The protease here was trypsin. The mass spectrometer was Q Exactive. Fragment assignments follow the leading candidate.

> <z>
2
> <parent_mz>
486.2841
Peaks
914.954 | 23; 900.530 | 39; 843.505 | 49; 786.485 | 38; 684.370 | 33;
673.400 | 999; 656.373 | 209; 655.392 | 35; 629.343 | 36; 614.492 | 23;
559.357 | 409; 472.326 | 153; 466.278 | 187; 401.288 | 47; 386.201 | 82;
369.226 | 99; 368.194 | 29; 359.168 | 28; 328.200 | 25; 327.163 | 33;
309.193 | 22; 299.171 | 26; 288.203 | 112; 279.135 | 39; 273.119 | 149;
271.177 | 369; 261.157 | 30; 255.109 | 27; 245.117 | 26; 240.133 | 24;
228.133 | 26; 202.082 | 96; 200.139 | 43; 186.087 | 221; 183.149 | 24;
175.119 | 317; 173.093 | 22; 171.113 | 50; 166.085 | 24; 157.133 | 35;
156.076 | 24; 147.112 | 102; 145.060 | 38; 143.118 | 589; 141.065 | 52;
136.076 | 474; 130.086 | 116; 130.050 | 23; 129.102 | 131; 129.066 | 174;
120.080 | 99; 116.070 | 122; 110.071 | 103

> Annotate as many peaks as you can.
y(6) (673.400), internal GI-CO (143.118), y(5) (559.357), y(2)-NH3 (271.177), y(1) (175.119), b(3) (186.087), y(6)-NH3 (656.373), b(2) (129.066), y(4) (472.326), internal NSA (273.119), y(2) (288.203), internal NS (202.082), internal INSA (386.201), internal GI (171.113), y(8) (843.505), y(3) (401.288), internal IN-CO (200.139), y(9) (900.530), y(7) (786.485), y(6)-H2O (655.392), b(8) (684.370), internal NSA-H2O (255.109), internal IN (228.133), b(4) (299.171), y(6)-H2O 2+ (328.200)

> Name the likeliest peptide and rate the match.
AGGINSAILR [0.99]

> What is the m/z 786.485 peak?
It is y(7) at m/z 786.485: the last 7 residues (INSAILR), charge 1+.

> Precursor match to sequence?
The calculated m/z is 486.2853, so the error is -2.4 ppm.

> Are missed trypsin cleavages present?
Zero.